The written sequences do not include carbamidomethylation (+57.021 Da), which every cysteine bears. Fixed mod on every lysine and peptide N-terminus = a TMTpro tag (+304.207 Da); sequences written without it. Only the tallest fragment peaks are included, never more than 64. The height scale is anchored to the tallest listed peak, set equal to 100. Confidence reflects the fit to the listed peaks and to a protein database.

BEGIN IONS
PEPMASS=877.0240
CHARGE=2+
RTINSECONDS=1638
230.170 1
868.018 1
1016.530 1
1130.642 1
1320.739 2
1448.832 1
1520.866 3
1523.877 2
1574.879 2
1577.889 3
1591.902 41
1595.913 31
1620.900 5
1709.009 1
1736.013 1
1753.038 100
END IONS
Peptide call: KGANEATK and a sodium ion in place of a proton (+21.982 Da), position not fixed by the fragments
Confidence in the match: 0.40
Also possible: none close
Precursor neutral mass: 1752.033 Da
Peak annotations: y7 = 1016.530, b5 = 1130.642, p-H2O^2+ = 868.018, p = 1753.038

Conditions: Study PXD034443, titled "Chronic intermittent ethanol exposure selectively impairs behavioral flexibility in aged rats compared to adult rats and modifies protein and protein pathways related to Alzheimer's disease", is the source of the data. Organism of origin: Rattus norvegicus. The sample: material: hippocampus; time: aged (70 weeks old at start); tmt mix: ethanol gavage and water gavage rats; fraction: 10. The protease here was trypsin. Tandem mass spectra were obtained on Q Exactive HF.